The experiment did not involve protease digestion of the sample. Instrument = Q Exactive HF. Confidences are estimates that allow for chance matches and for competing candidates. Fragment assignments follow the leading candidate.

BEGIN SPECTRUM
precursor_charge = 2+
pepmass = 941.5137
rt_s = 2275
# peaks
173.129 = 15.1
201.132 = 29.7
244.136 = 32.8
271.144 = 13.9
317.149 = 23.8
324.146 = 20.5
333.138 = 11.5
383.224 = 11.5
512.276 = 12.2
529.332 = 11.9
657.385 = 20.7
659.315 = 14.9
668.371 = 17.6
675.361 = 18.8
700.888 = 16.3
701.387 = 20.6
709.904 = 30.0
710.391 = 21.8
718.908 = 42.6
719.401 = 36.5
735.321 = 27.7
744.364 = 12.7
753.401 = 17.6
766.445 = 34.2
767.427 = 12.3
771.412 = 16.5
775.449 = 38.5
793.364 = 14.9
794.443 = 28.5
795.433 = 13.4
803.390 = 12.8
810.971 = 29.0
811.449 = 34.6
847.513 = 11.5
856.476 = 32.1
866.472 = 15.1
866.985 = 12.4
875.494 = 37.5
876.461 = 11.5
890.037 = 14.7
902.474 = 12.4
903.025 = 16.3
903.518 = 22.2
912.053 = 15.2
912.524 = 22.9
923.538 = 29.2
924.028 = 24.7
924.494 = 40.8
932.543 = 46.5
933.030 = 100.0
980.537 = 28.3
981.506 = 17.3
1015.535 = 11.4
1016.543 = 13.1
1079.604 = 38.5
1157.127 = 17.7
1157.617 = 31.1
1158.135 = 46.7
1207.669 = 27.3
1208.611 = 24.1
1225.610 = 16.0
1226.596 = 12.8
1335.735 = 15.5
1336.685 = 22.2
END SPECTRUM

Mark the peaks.
333.138 -> y3 +AEN, 675.361 -> y6 +KTI, 902.474 -> y8 +VQ, 1225.610 -> y10 +HW, 529.332 -> b5, 657.385 -> b6 +Q, 794.443 -> b7 +H, 980.537 -> b8 +W, 1079.604 -> b9 +V, 1207.669 -> b10 +Q, 1335.735 -> b11 +K, 668.371 -> b11++, 718.908 -> b12++ +T, 775.449 -> b13++ +I, 810.971 -> b14++ +A, 875.494 -> b15++ +E, 1208.611 -> y10-NH3, 1336.685 -> y11-NH3, 709.904 -> b12-H2O++, 710.391 -> b12-NH3++, 766.445 -> b13-H2O++, 866.472 -> b15-H2O++, 866.985 -> b15-NH3++

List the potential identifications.
1) KVTSIQHWVQKTIAEN - 0.99

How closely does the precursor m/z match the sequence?
theoretical_mz=941.5127; error=+1.1 ppm.

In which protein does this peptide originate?
Haptoglobin-related protein (HPR, P00739), residues 333 to 348.